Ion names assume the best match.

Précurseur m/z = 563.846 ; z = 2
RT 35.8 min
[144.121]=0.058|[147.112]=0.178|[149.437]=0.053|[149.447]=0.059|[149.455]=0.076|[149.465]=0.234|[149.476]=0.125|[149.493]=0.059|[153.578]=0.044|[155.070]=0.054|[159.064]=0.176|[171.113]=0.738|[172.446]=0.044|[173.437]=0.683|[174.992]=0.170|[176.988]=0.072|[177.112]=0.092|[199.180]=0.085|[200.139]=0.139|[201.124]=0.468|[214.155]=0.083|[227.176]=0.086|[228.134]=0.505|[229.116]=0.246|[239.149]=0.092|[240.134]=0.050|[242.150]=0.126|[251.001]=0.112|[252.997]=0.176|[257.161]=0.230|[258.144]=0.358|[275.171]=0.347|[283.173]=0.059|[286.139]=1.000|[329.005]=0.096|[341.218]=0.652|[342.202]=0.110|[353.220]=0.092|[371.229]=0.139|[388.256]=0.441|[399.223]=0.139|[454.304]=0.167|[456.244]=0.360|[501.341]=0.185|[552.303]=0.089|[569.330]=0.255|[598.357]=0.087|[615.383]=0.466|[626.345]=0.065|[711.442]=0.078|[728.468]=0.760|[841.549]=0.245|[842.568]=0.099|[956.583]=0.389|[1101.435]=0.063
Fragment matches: 147.112 -> y(1) | 171.113 -> b(2) | 199.180 -> int IL-CO | 200.139 -> int LN-CO | 214.155 -> int IQ-CO | 227.176 -> int IL | 228.134 -> int LN | 242.150 -> int IQ | 257.161 -> y(2)-H2O | 258.144 -> a(3) | 275.171 -> y(2) | 286.139 -> b(3) | 341.218 -> int ILN | 342.202 -> int LDI | 371.229 -> y(3)-NH3 | 388.256 -> y(3) | 399.223 -> b(4) | 454.304 -> int ILNI | 456.244 -> int DILN | 501.341 -> y(4) | 598.357 -> y(5)-NH3 | 615.383 -> y(5) | 626.345 -> b(6) | 711.442 -> y(6)-NH3 | 728.468 -> y(6) | 841.549 -> y(7) | 956.583 -> y(8)
Proposed peptides:
1. GLDILNIIQK [near certain]
Formula: C51H91N13O15
Monoisotopic mass: 1125.6758 Da
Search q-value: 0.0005
Protein: Membrane protein (CD630_00290, Q18CB1)
Protein's organism: Clostridioides difficile
Order not shown by the fragments: G1-L2

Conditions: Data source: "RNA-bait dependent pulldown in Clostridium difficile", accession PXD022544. Taxon: Clostridioides difficile 630. Sample details: strain: 630; material: cell lysate; extract: RNA-bait pull-down eluate (streptavidin beads). Digestion protease: trypsin. MS2 spectra: HCD, acquired on Orbitrap Fusion.